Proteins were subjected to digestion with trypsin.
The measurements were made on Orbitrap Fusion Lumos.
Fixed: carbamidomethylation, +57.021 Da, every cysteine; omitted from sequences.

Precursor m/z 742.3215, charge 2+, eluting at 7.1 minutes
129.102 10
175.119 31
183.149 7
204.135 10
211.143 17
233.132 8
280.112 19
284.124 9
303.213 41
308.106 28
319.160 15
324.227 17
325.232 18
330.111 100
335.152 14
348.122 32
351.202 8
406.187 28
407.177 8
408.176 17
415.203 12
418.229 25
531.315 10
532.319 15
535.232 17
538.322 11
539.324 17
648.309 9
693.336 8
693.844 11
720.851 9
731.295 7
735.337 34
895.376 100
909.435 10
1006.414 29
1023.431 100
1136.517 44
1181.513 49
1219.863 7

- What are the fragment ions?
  {"y1": 175.119, "b3-CH4SO": 284.124, "b3-H2O": 330.111, "y2": 335.152, "b3": 348.122, "y3": 406.187, "y4": 535.232, "y5": 648.309, "b6-H2O": 731.295, "y6": 735.337, "y7": 895.376, "y8-NH3": 1006.414, "y8": 1023.431, "y9": 1136.517}

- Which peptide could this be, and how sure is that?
  EAM[Oxidation]IQCSLEACR
Confidence: confident, 99%

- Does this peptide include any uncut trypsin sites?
  Count: 0.

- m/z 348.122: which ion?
  The peak at m/z 348.122 is b3: the first 3 residues (EAM), charge 1+.

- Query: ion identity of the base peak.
  The ion b3-H2O gives the peak at m/z 330.111; it corresponds to the first 3 residues (EAM), charge 1+ after loss of water.